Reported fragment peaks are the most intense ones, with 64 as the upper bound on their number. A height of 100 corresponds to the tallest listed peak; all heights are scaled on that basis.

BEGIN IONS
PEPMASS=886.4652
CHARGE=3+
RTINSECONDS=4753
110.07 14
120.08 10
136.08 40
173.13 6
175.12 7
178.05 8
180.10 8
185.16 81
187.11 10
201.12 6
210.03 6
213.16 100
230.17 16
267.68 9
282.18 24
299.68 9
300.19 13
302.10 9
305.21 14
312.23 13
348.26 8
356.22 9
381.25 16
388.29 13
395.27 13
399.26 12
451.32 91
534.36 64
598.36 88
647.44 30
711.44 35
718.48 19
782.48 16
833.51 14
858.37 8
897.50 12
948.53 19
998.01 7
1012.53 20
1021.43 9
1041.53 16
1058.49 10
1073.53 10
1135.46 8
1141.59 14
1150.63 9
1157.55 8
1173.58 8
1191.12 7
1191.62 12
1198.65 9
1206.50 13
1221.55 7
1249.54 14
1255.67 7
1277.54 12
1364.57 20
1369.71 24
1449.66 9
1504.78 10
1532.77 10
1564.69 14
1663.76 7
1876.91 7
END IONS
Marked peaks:
451.32 → y1 +K(tmtpro)
598.36 → y2 +M(ox)
299.68 → y2 2+
711.44 → y3 +L
356.22 → y3 2+
782.48 → y4 +A
897.50 → y5 +D
1012.53 → y6 +D
1073.53 → y17 2+
1173.58 → y19 2+ +SL
213.16 → b2 +VL
312.23 → b3 +V
399.26 → b4 +S
1198.65 → b12
1255.67 → b13 +G
1369.71 → b14 +N
1532.77 → b15 +Y
534.36 → y2-CH4SO
267.68 → y2-CH4SO 2+
647.44 → y3-CH4SO
718.48 → y4-CH4SO
833.51 → y5-CH4SO
948.53 → y6-CH4SO
1041.53 → y17-CH4SO 2+
1141.59 → y19-CH4SO 2+
381.25 → b4-H2O
185.16 → a2
1504.78 → a15
173.13 → int. SL-CO
187.11 → int. VS
201.12 → int. SL
282.18 → int. LVS-H2O
300.19 → int. LVS
302.10 → int. DEG
136.08 → immonium Y
305.21 → intact tag
Putative peptide: VLVSLSAAGRDEGNYLDDALM(ox)K(tmtpro) 0.99
Error: +1.3 ppm | Cleavages seen: 14 of 21 | Protein match: Annexin A4 (Anxa4, P97429) | Taxon: Mus musculus | Precursor neutral mass: 2656.374 Da | Order not shown by the fragments: V1-L2, S6-E12

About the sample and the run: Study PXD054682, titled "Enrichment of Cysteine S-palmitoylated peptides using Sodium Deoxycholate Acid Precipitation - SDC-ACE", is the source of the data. Species listed for the study: Acyrthosiphon pisum and Mus musculus. The sample: material: tissue membrane protein fraction (pooled TMT mix of six tissues); tmt channels: kidney, heart, brain, liver, brown adipose tissue, white adipose tissue (2 replicates each), tissue mixture; extract: SDC-ACE enriched de-palmitoylated peptides; method: TMTpro labelling, high pH RP fractionation, Orbitrap Exploris 480, HCD; fraction: high pH fraction 04. Proteins were digested with trypsin. MS/MS fragmentation: HCD.